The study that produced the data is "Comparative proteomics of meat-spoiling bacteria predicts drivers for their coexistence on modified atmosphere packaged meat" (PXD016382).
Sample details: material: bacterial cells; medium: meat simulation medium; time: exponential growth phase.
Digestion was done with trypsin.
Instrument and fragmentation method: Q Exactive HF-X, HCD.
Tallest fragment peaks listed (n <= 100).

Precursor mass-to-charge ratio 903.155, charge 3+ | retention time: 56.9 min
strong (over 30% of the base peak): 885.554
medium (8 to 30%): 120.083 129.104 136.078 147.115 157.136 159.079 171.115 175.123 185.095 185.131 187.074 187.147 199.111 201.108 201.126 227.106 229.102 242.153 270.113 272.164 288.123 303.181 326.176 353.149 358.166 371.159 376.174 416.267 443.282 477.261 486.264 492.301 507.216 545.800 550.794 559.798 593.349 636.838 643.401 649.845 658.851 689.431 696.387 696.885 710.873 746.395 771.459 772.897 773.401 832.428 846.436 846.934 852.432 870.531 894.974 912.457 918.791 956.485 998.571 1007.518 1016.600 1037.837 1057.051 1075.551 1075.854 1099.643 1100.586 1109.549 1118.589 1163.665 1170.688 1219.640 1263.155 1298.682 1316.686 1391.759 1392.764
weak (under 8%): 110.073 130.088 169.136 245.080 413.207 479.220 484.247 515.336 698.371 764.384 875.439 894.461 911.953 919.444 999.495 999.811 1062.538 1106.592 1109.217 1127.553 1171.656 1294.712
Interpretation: AGIIHTPHGSFPTPMFMPVGTLATVK (prob. 90%)
Modified residues: none | Intensity explained: 49% | Bonds covered: 12 of 25 | Protein match: Queuine tRNA-ribosyltransferase (tgt, A0A1D2LQ71) | Species: Brochothrix thermosphacta | Order not fixed by the main ion series: A1-I3, I4-H5, P7-S10, P12-T13, P18-V19, G20-V25
Ions assigned: imm(H) (110.073) | imm(F) (120.083) | y1-H2O (129.104) | y1-NH3 (130.088) | y1 (147.115) | y4-NH3^2 (201.126) | b3 (242.153) | int. GTL (272.164) | int. PMF (376.174) | y9^2 (443.282) | b10-H2O^2 (477.261) | b10^2 (486.264) | b5 (492.301) | int. PMFM (507.216) | b11-H2O^2 (550.794) | b11^2 (559.798) | b6 (593.349) | b13-H2O^2 (649.845) | b13^2 (658.851) | y7 (689.431) | y13^2 (696.387) | y13^2 isotope (696.885) | b14-H2O^2 (698.371) | b15^2 (772.897) | b15^2 isotope (773.401) | b16^2 (846.436) | b16^2 isotope (846.934) | y9 (885.554) | b17^2 (911.953) | b17^2 isotope (912.457) | y10 (1016.600) | b11-H2O (1100.586) | b11 (1118.589) | y11 (1163.665) | y12 (1294.712) | b13-H2O (1298.682) | b13 (1316.686) | y13 (1391.759) | y13 isotope (1392.764)